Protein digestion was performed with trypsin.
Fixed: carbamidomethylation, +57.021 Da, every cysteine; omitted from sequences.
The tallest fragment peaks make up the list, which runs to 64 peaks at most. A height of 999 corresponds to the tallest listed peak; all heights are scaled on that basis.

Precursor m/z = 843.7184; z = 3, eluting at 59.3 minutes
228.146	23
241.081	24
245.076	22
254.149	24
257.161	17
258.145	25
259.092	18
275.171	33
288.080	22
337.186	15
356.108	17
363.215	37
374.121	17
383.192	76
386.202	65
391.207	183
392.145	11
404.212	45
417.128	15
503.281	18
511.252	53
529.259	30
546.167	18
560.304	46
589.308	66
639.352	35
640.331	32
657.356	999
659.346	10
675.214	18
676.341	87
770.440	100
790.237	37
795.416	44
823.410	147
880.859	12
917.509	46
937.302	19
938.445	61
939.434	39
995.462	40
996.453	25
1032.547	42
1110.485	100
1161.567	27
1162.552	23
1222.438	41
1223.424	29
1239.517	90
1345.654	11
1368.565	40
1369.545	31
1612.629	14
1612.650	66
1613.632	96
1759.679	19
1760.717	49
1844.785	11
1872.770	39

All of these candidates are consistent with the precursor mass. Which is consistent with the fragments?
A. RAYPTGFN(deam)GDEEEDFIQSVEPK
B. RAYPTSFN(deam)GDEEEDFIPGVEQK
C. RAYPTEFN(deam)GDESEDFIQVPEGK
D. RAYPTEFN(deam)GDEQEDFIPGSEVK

Answer: B

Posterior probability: 0.99
Peak assignments: 228.146 -> b(2); 241.081 -> int EE-H2O; 245.076 -> int DE; 254.149 -> int PGV; 257.161 -> y(2)-H2O; 258.145 -> y(2)-NH3; 259.092 -> int EE; 275.171 -> y(2); 288.080 -> int N(deam)GD; 356.108 -> int DEE-H2O; 363.215 -> a(3); 374.121 -> int DEE; 383.192 -> int PGVE; 386.202 -> y(3)-H2O; 391.207 -> b(3); 392.145 -> int EDF; 404.212 -> y(3); 417.128 -> int N(deam)GDE; 503.281 -> y(4); 511.252 -> int PGVEQ; 560.304 -> y(5); 589.308 -> b(5); 639.352 -> y(6)-H2O; 640.331 -> y(6)-NH3; 657.356 -> y(6); 676.341 -> b(6); 770.440 -> y(7); 795.416 -> a(7); 823.410 -> b(7); 917.509 -> y(8); 938.445 -> b(8); 995.462 -> b(9); 1032.547 -> y(9); 1110.485 -> b(10); 1161.567 -> y(10); 1239.517 -> b(11); 1368.565 -> b(12); 1612.650 -> b(14); 1759.679 -> b(15); 1844.785 -> a(16); 1872.770 -> b(16)